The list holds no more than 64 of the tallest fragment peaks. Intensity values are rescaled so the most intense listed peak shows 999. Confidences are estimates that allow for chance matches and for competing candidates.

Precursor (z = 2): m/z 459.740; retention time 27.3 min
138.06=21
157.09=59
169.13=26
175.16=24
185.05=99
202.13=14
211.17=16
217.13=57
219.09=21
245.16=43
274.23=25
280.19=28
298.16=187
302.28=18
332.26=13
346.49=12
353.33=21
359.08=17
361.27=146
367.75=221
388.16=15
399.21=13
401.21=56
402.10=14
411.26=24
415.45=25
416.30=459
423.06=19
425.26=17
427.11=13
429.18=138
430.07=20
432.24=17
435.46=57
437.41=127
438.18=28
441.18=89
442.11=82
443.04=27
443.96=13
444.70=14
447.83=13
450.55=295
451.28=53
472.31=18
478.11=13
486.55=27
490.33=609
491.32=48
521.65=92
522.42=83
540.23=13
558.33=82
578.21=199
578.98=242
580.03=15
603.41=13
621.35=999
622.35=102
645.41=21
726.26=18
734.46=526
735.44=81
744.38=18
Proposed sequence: SPIMESVR
Posterior probability: 99%
Alternative assignments: none close
Chemical formula: C38H67N11O13S; Monoisotopic mass: 917.4641 Da; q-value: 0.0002; Taxon: Haloferax volcanii; Precursor neutral mass: 917.465 Da; Order not shown by the fragments: none
Ions assigned: 175.16 = y1 | 185.05 = b2 | 274.23 = y2 | 280.19 = b3-H2O | 298.16 = b3 | 361.27 = y3 | 367.75 = y6^2+ | 401.21 = a4 | 411.26 = b4-H2O | 416.30 = y7^2+ | 429.18 = b4 | 430.07 = b4 iso1 | 490.33 = y4 | 491.32 = y4 iso1 | 558.33 = b5 | 621.35 = y5 | 622.35 = y5 iso1 | 645.41 = b6 | 734.46 = y6 | 735.44 = y6 iso1

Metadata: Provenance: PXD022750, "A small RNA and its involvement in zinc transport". Source organism: Haloferax volcanii. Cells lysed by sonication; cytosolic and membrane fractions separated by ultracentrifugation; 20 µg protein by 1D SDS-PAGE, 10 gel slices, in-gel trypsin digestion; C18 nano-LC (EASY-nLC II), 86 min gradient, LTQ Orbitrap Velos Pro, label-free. Sample conditions: strain: H66; genotype: wild type; material: cells; extract: cytosolic fraction; medium: Hv-Ca medium with uracil; time: exponential phase (OD650 0.6-0.74). The peptides come from proteins digested with trypsin. Fragmentation: CID; instrument: LTQ Orbitrap Velos. The fragment scans are low resolution (about ±0.5 m/z).